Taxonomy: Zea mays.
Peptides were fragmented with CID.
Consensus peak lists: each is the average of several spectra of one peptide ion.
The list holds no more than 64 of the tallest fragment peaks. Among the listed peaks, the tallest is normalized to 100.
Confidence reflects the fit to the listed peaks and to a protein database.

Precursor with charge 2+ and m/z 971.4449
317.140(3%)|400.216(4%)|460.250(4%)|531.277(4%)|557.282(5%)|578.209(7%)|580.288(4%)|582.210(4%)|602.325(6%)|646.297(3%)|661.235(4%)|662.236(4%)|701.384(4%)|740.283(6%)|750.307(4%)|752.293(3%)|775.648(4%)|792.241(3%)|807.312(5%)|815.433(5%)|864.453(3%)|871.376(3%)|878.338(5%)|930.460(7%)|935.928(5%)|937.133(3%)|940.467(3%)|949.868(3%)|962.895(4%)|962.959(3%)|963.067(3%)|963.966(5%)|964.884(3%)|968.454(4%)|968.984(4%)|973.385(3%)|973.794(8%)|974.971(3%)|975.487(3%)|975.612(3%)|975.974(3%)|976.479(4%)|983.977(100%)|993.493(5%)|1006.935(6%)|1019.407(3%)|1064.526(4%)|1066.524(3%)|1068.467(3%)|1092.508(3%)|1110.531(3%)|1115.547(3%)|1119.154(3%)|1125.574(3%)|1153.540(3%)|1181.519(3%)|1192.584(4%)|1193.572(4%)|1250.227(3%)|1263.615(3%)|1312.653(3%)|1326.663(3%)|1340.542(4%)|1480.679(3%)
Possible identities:
  EAFDDTAGAAEYVAAN[Deamidated]GLR, high
Formula: C83H124N22O32
Calculated mass: 1940.8752 Da
Explained intensity: 24%
Backbone bonds with an ion: 12 of 18
Order not shown by the fragments: E1-A2, F3-D5, N16-R19
Peaks accounted for: {"578.209": "b5", "602.325": "y6", "807.312": "b8", "878.338": "b9", "993.493": "y9", "661.235": "b6-H2O", "1064.526": "y10", "750.307": "b7", "1193.572": "y12 13C", "1340.542": "b13", "976.479": "y9-NH3", "460.250": "y4", "531.277": "y5", "701.384": "y7", "1192.584": "y12", "864.453": "y8", "871.376": "y17 2+", "975.487": "y9-H2O", "1263.615": "y13", "962.959": "p-NH3 2+"}